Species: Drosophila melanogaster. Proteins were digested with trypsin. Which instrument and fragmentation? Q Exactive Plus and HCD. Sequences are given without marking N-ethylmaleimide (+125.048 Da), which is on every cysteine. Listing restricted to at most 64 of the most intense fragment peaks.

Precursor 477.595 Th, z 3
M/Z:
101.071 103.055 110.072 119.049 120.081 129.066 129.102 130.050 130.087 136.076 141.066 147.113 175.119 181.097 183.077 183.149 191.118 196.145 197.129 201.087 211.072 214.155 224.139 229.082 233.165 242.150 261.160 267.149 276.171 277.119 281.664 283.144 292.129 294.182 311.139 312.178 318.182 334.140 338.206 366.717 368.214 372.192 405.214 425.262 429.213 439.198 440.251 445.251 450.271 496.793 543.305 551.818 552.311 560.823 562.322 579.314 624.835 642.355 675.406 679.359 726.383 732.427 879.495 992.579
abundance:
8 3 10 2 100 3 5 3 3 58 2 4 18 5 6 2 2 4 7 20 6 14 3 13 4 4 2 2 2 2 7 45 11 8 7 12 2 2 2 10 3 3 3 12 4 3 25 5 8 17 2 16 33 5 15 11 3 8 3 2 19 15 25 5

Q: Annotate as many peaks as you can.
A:
- y1+, 175.119
- y2+, 312.178
- y3+, 425.262
- y4+, 562.322
- y4++, 281.664
- y5+, 675.406
- y5++, 338.206
- y6+, 732.427
- y6++, 366.717
- y7+, 879.495
- y7++, 440.251
- y8+, 992.579
- y8++, 496.793
- y9++, 560.823
- y10++, 642.355
- b2+, 311.139
- b3+, 439.198
- y9-NH3++, 552.311
- a2+, 283.144
- int(QI-CO), 214.155
- int(IF-CO), 233.165
- int(QI), 242.150
- int(IF), 261.160
- int(YQ), 292.129
- int(IFG), 318.182
- int(YQI), 405.214
- immonium Q, 101.071
- immonium H, 110.072
- immonium F, 120.081
- immonium Y, 136.076

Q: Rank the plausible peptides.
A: FYQIFGLHLHR
Estimated probability: 99%